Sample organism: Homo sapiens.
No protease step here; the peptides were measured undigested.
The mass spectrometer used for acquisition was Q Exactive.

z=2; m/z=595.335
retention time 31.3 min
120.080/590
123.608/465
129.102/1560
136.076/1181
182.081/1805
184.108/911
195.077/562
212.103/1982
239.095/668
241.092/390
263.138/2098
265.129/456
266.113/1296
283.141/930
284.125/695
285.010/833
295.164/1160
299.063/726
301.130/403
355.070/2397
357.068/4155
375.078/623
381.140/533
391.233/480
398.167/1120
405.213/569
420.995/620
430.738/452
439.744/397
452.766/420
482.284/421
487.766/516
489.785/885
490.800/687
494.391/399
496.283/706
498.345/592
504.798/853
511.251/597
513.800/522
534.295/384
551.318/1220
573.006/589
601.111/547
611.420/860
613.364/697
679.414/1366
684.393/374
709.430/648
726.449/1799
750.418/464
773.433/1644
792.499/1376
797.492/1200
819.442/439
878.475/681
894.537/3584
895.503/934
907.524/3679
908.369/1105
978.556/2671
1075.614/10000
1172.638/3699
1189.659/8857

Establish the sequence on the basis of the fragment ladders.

Neutral precursor mass: 1188.655 Da, from m/z 595.335 at charge 2+.

y ions in order from the C-terminus, measured from water plus a proton (19.018):
y1 182.081: +163.063 = Y
y2 295.164: +113.083 = L/I
y4 551.318: +256.154 = a gap consistent with K + Q
y5 679.414: +128.096 = K
y6 792.499: +113.085 = L/I
y7 907.524: +115.025 = D
y8 978.556: +71.032 = A
y9 1075.614: +97.058 = P
The last y ion falls 114.05 short of MH+, which corresponds to N

b ladder from the N-terminus, baseline proton = 1.007:
b2 212.103: +211.096 = a gap consistent with N + P
b3 283.141: +71.038 = A
b4 398.167: +115.026 = D
b5 511.251: +113.084 = L/I
b 895.503: +384.252 = an open gap
Step from the last b ion to MH+ less water: 276.15 = a gap consistent with L/I + Y

So far the sequence reads NPADLK<gap 256.154>LY, with masses in place of the unread parts. L is written for L/I.

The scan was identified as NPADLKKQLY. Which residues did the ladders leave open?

256.154 = KQ (calculated 256.154)
Peptide mass: 1188.650 Da (calculated).

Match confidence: 0.99
Interpreted peaks: {"immonium Y": 136.076, "y1": 182.081, "a2": 184.108, "b2-NH3": 195.077, "b2": 212.103, "b3-H2O": 265.129, "b3-NH3": 266.113, "b3": 283.141, "PAD internal": 284.125, "y2": 295.164, "b4-NH3": 381.140, "b4": 398.167, "y3-H2O": 405.213, "b8-NH3(2+)": 439.744, "y8(2+)": 489.785, "b9-NH3(2+)": 496.283, "b9(2+)": 504.798, "b5": 511.251, "y4-NH3": 534.295, "y4": 551.318, "y5": 679.414, "b7-NH3": 750.418, "y6": 792.499, "b8-NH3": 878.475, "b8": 895.503, "y7": 907.524, "y8": 978.556, "y9": 1075.614, "precursor": 1189.659}